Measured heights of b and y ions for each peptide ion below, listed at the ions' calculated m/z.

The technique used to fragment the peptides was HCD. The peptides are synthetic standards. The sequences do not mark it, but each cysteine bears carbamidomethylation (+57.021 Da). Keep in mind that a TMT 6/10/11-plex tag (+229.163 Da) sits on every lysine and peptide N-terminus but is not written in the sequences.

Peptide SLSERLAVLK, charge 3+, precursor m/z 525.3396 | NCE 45
317.202[43] (b1)
376.276[100] (y1)
401.735[37] (b5^2)
430.286[50] (b2)
458.277[7] (b6^2)
464.829[14] (y6^2)
489.360[99] (y2)
493.795[15] (b7^2)
517.318[57] (b3)
543.329[13] (b8^2)
572.866[5] (y8^2)
588.428[47] (y3)
599.871[5] (b9^2)
646.361[40] (b4)
659.465[47] (y4)
772.549[24] (y5)
802.462[4] (b5)
915.546[2] (b6)
986.583[5] (b7)
1085.652[4] (b8)
1198.736[2] (b9)

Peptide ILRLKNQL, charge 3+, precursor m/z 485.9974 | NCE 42
132.102[16] (y1)
260.160[4] (y2)
306.723[28] (b3^2)
343.254[100] (b1)
374.203[4] (y3)
456.338[53] (b2)
500.827[13] (y6^2)
541.894[10] (b5^2)
557.369[32] (y7^2)
598.916[13] (b6^2)
612.439[5] (b3)
725.523[28] (b4)
731.461[20] (y4)
844.545[13] (y5)

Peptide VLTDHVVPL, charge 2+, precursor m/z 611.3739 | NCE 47
229.155[30] (y2)
329.239[16] (b1)
398.232[14] (b5^2)
442.323[10] (b2)
543.370[7] (b3)
658.397[100] (b4)
795.456[8] (b5)

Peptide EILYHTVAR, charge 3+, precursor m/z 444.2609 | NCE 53
175.119[24] (y1)
246.156[5] (y2)
345.224[4] (y3)
359.213[100] (b1)
446.272[7] (y4)
472.297[25] (b2)
585.381[5] (b3)

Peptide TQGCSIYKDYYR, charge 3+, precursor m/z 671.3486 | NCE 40
175.119[79] (y1)
331.218[26] (b1)
338.182[11] (y2)
459.276[18] (b2)
487.269[1] (y5^2)
501.246[100] (y3)
516.298[23] (b3)
568.801[4] (y6^2)
616.273[12] (y4)
625.343[4] (y7^2)
668.859[4] (y8^2)
676.329[20] (b4)
698.887[7] (b8^2)
748.874[3] (y9^2)
756.400[46] (b9^2)
763.361[36] (b5)
777.385[7] (y10^2)
837.932[5] (b10^2)
841.414[8] (y11^2)
876.445[18] (b6)
919.463[11] (b11^2)
973.530[5] (y5)
1039.508[10] (b7)
1136.594[8] (y6)
1249.678[3] (y7)
1336.710[6] (y8)
1496.740[2] (y9)
1553.762[5] (y10)

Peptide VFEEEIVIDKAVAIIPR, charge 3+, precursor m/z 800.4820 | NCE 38
175.119[100] (y1)
272.172[46] (y2)
329.239[54] (b1)
385.256[14] (y3)
476.307[20] (b2)
498.340[9] (y4)
548.874[80] (y8^2)
569.377[20] (y5)
605.350[29] (b3)
662.929[11] (y10^2)
668.445[17] (y6)
734.392[31] (b4)
739.482[17] (y7)
769.006[11] (y12^2)
830.982[14] (b10^2)
833.527[9] (y13^2)
863.435[80] (b5)
866.500[29] (b11^2)
898.048[9] (y14^2)
916.034[23] (b12^2)
951.553[40] (b13^2)
976.519[43] (b6)
1008.095[11] (b14^2)
1036.104[20] (y16^2)
1075.587[34] (b7)
1096.740[20] (y8)
1188.671[14] (b8)
1211.767[14] (y9)
1303.698[20] (b9)
1324.851[17] (y10)
1423.920[14] (y11)
1537.004[6] (y12)

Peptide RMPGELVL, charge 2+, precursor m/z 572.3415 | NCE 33
132.102[6] (y1)
231.170[17] (y2)
336.197[1] (b4^2)
344.254[2] (y3)
386.271[7] (b1)
400.718[50] (b5^2)
457.260[71] (b6^2)
506.794[100] (b7^2)
517.312[4] (b2)
627.371[3] (y6)
671.386[2] (b4)
800.429[16] (b5)
913.513[23] (b6)
1012.581[5] (b7)

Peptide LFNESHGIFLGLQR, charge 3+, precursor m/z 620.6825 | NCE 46
175.119[40] (y1)
303.178[8] (y2)
343.254[65] (b1)
416.262[4] (y3)
473.283[25] (y4)
479.253[15] (b6^2)
490.323[48] (b2)
507.764[29] (b7^2)
564.306[4] (b8^2)
586.367[21] (y5)
604.366[73] (b3)
733.408[100] (b4)
820.440[62] (b5)
846.520[13] (y7)
903.541[42] (y8)
1040.600[4] (y9)
1127.632[2] (y10)

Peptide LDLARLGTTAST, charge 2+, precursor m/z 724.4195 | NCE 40
120.066[13] (y1)
207.098[18] (y2)
278.135[2] (y3)
343.254[29] (b1)
379.182[1] (y4)
456.297[2] (b6^2)
458.281[100] (b2)
484.808[4] (b7^2)
535.332[5] (b8^2)
571.365[42] (b3)
585.856[16] (b9^2)
621.374[12] (b10^2)
642.402[31] (b4)
664.890[14] (b11^2)
798.503[2] (b5)
806.437[5] (y8)
877.474[7] (y9)
990.558[52] (y10)
1069.657[1] (b8)
1105.585[18] (y11)
1170.704[2] (b9)

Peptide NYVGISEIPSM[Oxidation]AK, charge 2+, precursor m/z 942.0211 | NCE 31
344.213[40] (b1)
376.276[30] (y1)
447.313[20] (y2)
507.276[60] (b2)
606.345[70] (b3)
663.366[40] (b4)
776.450[50] (b5)
778.433[90] (y5)
863.482[20] (b6)
891.517[10] (y6)
992.525[70] (b7)
1105.609[100] (b8)
1107.592[30] (y8)
1277.697[30] (y10)

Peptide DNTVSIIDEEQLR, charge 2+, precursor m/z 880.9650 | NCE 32
175.119[36] (y1)
288.203[6] (y2)
345.197[40] (b1)
416.262[26] (y3)
459.240[17] (b2)
545.304[26] (y4)
560.288[33] (b3)
659.356[41] (b4)
674.347[100] (y5)
746.388[34] (b5)
789.374[15] (y6)
859.472[48] (b6)
902.458[19] (y7)
972.556[25] (b7)
1015.542[12] (y8)
1087.583[63] (b8)
1102.574[42] (y9)
1201.642[18] (y10)
1216.626[15] (b9)
1302.690[14] (y11)
1345.668[17] (b10)
1416.733[29] (y12)
1473.727[10] (b11)
1586.811[10] (b12)

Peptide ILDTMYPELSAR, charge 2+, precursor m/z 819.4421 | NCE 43
175.119[86] (y1)
246.156[13] (y2)
333.188[15] (y3)
343.254[91] (b1)
446.272[68] (y4)
456.338[25] (b2)
571.365[100] (b3)
575.315[3] (y5)
672.413[74] (b4)
803.453[67] (b5)
835.431[16] (y7)
966.517[46] (b6)
1067.519[66] (y9)
1182.546[17] (y10)
1192.612[8] (b8)
1295.630[22] (y11)

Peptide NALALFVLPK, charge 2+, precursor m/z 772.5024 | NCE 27
344.213[8] (b1)
376.276[4] (y1)
415.250[15] (b2)
473.328[100] (y2)
528.334[26] (b3)
586.413[33] (y3)
599.371[26] (b4)
685.481[22] (y4)
712.456[36] (b5)
832.549[28] (y5)
859.524[28] (b6)
945.633[16] (y6)
958.592[36] (b7)
1016.671[17] (y7)
1071.676[47] (b8)
1129.755[7] (y8)
1200.792[4] (y9)

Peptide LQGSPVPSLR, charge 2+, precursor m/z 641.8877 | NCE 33
175.119[86] (y1)
288.203[9] (y2)
343.254[86] (b1)
375.235[2] (y3)
471.313[42] (b2)
472.288[30] (y4)
528.334[16] (b3)
571.356[2] (y5)
615.366[54] (b4)
668.409[35] (y6)
755.441[10] (y7)
811.488[100] (b6)
812.462[58] (y8)
940.521[57] (y9)
995.572[14] (b8)
1108.656[13] (b9)